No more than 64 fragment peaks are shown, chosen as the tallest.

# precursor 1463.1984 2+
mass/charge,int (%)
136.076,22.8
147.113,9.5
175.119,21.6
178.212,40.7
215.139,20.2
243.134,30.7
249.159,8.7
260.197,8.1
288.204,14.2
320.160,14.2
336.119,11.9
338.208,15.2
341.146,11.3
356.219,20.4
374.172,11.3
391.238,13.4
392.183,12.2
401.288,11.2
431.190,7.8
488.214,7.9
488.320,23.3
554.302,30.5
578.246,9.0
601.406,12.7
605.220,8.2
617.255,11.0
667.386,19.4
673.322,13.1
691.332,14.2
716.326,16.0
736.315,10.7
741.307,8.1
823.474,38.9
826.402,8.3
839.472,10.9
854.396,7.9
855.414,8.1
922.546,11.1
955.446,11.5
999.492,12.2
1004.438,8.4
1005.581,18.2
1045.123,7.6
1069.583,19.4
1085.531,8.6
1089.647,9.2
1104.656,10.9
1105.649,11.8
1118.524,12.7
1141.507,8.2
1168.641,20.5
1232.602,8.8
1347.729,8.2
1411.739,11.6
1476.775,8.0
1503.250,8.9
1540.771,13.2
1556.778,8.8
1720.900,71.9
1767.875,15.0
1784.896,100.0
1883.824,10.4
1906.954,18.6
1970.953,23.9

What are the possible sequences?
EILYDGYTGEPFENEVM[Oxidation]VGVIYMLK (firm)

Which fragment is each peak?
{"136.076": "imm Y", "147.113": "y1", "215.139": "a2", "243.134": "b2", "260.197": "y2", "336.119": "internal YDG", "338.208": "b3-H2O", "356.219": "b3", "374.172": "internal EPF", "391.238": "y3", "392.183": "internal LYD", "431.190": "internal GEPF", "488.214": "internal PFEN", "554.302": "y4", "617.255": "internal PFENE", "667.386": "y5", "673.322": "b6-H2O", "691.332": "b6", "716.326": "internal PFENEV", "823.474": "y7", "826.402": "a7", "854.396": "b7", "855.414": "b7 13C", "922.546": "y8", "955.446": "b8", "1005.581": "y9-CH4SO", "1069.583": "y9", "1104.656": "y10-CH4SO", "1105.649": "y10-CH4SO 13C", "1141.507": "b10", "1168.641": "y10", "1347.729": "y12-CH4SO", "1411.739": "y12", "1476.775": "y13-CH4SO", "1540.771": "y13", "1720.900": "y15-CH4SO", "1767.875": "y15-NH3", "1784.896": "y15", "1906.954": "y17-CH4SO", "1970.953": "y17"}

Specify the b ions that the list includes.
b2, b3, b6, b7, b8 and b10.

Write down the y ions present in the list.
y1, y2, y3, y4, y5, y7, y8, y9, y10, y12, y13, y15 and y17.

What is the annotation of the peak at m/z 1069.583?
The peak at m/z 1069.583 is the ion y9, which here means the last 9 residues (MVGVIYMLK), charge 1+.

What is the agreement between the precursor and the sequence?
Calculated m/z: 1463.2005; error: -1.4 ppm.